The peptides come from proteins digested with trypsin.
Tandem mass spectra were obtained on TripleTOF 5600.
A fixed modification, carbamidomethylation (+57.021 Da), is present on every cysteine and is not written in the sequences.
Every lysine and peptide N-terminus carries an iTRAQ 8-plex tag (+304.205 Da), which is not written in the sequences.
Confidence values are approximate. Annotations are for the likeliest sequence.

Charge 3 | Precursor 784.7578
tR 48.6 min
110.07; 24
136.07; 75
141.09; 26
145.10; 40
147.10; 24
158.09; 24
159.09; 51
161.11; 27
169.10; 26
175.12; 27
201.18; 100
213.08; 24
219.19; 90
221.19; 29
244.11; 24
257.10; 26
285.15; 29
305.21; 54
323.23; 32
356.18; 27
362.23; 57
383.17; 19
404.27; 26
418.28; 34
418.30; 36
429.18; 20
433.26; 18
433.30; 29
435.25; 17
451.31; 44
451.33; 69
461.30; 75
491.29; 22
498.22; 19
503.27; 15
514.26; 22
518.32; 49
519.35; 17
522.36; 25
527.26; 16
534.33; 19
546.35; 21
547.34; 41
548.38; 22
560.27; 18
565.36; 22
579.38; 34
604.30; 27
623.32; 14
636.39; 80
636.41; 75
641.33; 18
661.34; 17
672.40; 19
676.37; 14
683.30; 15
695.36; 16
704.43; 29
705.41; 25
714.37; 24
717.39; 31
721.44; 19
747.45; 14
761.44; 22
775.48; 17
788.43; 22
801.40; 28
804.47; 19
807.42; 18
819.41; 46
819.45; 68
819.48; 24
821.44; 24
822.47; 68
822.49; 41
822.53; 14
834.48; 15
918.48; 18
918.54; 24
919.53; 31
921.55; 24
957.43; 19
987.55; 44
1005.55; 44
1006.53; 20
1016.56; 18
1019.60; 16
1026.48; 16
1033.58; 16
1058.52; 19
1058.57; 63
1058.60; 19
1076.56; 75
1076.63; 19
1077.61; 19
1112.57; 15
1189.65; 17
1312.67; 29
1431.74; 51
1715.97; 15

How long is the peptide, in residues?
Its length is 18 residues.

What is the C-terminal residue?
K, that is, lysine.

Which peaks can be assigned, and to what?
y2 522.36; y3 579.38; y4 636.41; y5 822.47; y6 921.55; b1 362.23; b2 461.30; b3 518.32; b5 819.45; b8 1076.56; b9 1189.65; b12 1431.74; b5-H2O 801.40; b8-H2O 1058.57; a2 433.30; whole tag 305.21

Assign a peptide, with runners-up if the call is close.
GVGWDVSAIGNAVWGGAK
Est. probability: 99%

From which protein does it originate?
Sulfite oxidase (Ahy_B06g085499, A0A444YUR8), residues 166 to 183 (shared; other genes: 1).

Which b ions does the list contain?
b1, b2, b3, b5, b8, b9 and b12.

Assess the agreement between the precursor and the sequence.
Using the theoretical m/z of 784.7689, one obtains an error of -14.1 ppm.